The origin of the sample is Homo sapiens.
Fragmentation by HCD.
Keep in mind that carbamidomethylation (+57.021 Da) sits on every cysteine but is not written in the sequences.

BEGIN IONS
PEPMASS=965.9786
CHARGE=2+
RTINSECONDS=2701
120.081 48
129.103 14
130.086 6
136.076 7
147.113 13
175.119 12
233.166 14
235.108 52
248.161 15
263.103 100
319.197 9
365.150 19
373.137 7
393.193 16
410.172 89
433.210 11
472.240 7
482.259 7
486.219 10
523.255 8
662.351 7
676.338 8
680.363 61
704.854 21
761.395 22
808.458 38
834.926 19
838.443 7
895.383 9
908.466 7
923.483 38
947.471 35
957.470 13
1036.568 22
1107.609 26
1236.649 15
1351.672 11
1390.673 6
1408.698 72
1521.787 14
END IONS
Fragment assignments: F immonium (120.081) | y1-H2O+ (129.103) | y1-NH3+ (130.086) | Y immonium (136.076) | y1+ (147.113) | a2+ (235.108) | y2+ (248.161) | b2+ (263.103) | y3+ (319.197) | internal-GDEA (373.137) | b3+ (410.172) | internal-FIGD (433.210) | y4+ (482.259) | b4+ (523.255) | y6-H2O+ (662.351) | y12++ (676.338) | y6+ (680.363) | y13++ (704.854) | y14++ (761.395) | y7+ (808.458) | y15++ (834.926) | b8+ (895.383) | y16++ (908.466) | y8+ (923.483) | prec-NH3++ (957.470) | y9+ (1036.568) | y10+ (1107.609) | y11+ (1236.649) | y12+ (1351.672) | y13-H2O+ (1390.673) | y13+ (1408.698) | y14+ (1521.787)
Assignment: DFFIGDEAIDKPTYATK, 0.99
Modified residues: none | Explained intensity: 87% | Order taken from the database: P12-T13